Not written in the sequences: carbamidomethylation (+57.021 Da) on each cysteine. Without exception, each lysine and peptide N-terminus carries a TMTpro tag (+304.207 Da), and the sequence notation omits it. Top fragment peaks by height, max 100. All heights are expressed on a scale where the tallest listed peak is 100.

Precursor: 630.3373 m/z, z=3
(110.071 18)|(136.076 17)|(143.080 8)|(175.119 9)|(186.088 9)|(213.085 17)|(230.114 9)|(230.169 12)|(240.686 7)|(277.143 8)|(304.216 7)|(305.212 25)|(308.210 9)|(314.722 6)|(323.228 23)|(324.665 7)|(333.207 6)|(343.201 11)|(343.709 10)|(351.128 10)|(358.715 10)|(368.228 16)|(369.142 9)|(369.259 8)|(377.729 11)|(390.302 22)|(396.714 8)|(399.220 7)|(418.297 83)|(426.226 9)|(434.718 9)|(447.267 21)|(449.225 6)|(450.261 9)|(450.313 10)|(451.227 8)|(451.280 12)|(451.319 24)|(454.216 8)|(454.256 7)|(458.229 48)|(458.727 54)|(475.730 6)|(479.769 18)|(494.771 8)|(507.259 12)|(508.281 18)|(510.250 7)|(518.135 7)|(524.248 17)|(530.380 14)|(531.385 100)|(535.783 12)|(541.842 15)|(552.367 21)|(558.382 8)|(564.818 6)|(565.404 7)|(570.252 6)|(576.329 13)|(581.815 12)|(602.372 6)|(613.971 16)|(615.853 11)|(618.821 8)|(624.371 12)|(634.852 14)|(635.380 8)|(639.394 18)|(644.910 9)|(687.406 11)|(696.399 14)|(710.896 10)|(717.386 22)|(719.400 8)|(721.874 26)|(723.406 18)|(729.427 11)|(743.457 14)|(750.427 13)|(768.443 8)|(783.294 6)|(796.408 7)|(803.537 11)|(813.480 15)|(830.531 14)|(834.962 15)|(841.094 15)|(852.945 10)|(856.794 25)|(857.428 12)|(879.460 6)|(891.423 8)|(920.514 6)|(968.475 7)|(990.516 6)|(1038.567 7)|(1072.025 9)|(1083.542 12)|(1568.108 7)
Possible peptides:
1) IIPDCSMESTK	firm, 99%
Error: -1.6 ppm; Intensity explained: 24%; Bond coverage: 8 of 10; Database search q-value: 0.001; Protein: Upstream stimulatory factor 1 (USF1, P22415); Neutral mass: 1887.990 Da; Order taken from the database: P3-D4, C5-S6
Explained peaks:
| m/z | ion |
|---|---|
| 305.212 | whole tag |
| 390.302 | a1 |
| 418.297 | b1 |
| 451.319 | y1 |
| 531.385 | b2 |
| 552.367 | y2 |
| 639.394 | y3 |
| 743.457 | b4 |
| 750.427 | y4-H2O |
| 768.443 | y4 |
| 990.516 | b6 |

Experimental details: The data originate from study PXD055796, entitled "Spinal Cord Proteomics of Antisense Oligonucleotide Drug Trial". Organism of origin: Homo sapiens. For digestion, trypsin was used. The instrument was Orbitrap Astral, and the fragmentation method was HCD.